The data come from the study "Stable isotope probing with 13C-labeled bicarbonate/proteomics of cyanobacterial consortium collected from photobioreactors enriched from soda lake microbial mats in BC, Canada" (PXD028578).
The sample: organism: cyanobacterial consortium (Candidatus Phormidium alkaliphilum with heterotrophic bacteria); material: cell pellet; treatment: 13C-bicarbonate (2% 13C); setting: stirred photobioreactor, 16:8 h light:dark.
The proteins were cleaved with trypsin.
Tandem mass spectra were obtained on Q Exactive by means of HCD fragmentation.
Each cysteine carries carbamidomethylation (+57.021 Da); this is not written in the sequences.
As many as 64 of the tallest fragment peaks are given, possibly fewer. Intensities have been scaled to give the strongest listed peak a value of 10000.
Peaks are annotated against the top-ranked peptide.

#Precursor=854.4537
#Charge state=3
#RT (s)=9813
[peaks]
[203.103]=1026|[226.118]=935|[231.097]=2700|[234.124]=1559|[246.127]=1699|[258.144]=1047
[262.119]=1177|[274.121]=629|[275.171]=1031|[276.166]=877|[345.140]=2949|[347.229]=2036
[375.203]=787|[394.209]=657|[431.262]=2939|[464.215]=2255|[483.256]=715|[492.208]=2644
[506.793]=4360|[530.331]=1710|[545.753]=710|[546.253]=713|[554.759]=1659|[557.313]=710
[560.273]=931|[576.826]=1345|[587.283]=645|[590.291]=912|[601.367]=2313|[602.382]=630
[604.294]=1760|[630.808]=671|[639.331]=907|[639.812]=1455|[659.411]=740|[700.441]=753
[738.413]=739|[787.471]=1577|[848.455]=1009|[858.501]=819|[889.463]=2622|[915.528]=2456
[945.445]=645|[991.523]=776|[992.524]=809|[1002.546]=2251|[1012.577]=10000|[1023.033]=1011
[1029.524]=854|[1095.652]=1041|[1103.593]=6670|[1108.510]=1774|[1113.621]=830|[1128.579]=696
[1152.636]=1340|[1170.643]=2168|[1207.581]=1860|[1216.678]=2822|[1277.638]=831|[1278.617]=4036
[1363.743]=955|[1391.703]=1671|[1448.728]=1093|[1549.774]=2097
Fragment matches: 275.171 is y2+, 431.262 is y4+, 530.331 is y5+, 601.367 is y6+, 700.441 is y7+, 787.471 is y8+, 858.501 is y9+, 915.528 is y10+, 1012.577 is y11+, 506.793 is y11++, 1113.621 is y12+, 557.313 is y12++, 1170.643 is y13+, 274.121 is b2+, 945.445 is b8+, 1108.510 is b9+, 554.759 is b9++, 1207.581 is b10+, 604.294 is b10++, 1278.617 is b11+, 639.812 is b11++, 1391.703 is b12+, 1448.728 is b13+, 1549.774 is b14+, 258.144 is y2-NH3+, 1152.636 is y13-H2O+, 576.826 is y13-H2O++, 545.753 is b9-H2O++, 546.253 is b9-NH3++, 630.808 is b11-H2O++, 246.127 is a2+, 848.455 is prec-H2O+++, 203.103 is ET-CO internal, 226.118 is PGA internal, 231.097 is ET internal, 483.256 is PGASVA internal
Putative peptide: CLN(deam)GLRETYVALGTPGASVAVGVQK
Reliability: 90%
Theoretical neutral mass: 2560.3319 Da | Precursor error: +2.9 ppm | Observed mass: 2560.339 Da | Order not shown by the fragments: C1-L2, N3-T8, G22-V23, Q24-K25